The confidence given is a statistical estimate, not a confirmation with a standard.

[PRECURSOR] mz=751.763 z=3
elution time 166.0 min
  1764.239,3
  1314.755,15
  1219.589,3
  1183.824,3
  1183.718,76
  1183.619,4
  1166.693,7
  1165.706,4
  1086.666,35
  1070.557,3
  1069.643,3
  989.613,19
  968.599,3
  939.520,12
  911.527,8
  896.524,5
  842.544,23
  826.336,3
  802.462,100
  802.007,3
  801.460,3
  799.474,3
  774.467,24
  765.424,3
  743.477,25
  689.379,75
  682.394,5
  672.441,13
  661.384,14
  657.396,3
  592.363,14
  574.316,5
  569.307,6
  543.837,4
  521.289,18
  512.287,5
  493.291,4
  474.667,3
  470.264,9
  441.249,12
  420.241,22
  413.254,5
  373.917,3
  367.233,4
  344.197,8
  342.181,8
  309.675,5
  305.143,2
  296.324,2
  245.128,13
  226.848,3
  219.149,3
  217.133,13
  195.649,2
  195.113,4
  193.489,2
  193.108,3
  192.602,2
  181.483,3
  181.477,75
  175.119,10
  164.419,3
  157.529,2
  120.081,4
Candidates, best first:
1. (+304.21)-DTPALHMPPFVAGLTLLR (near certain)
Theoretical neutral mass: 2252.2676 Da; Share of listed intensity explained: 78%; Protein: Protein phosphatase 1 regulatory subunit 17 (Ppp1r17, Q9Z2E4); Position in protein: 122-139; Order not shown by the fragments: P3-A4, G13-L17
Annotation:
  120.081 Imm-F
  175.119 y1+
  195.113 int. PP
  217.133 int. PF-CO
  245.128 int. PF
  342.181 int. PPF
  344.197 int. PFV
  420.241 b1+
  441.249 int. PPFV
  470.264 b6++
  493.291 a2+
  512.287 int. PPFVA
  521.289 b2+
  543.837 y10++
  569.307 int. PPFVAG
  592.363 y11++
  661.384 a4+
  672.441 y6+
  689.379 b4+
  743.477 y7+
  774.467 a5+
  802.462 b5+
  842.544 y8+
  911.527 a6+
  939.520 b6+
  989.613 y9+
  1069.643 y10-NH3+
  1070.557 b7+
  1086.666 y10+
  1165.706 y11-H2O+
  1166.693 y11-NH3+
  1183.718 y11+
  1314.755 y12+

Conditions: The study covers Homo sapiens and Mus musculus. Recorded for this sample: run type: fraction series; material: hippocampus; tmt channels: wild type and Crbn knockout mice (4 each); fraction: 14. The enzyme used for digestion was trypsin. The peptide ions were fragmented by HCD; the mass spectrometer was Orbitrap Eclipse.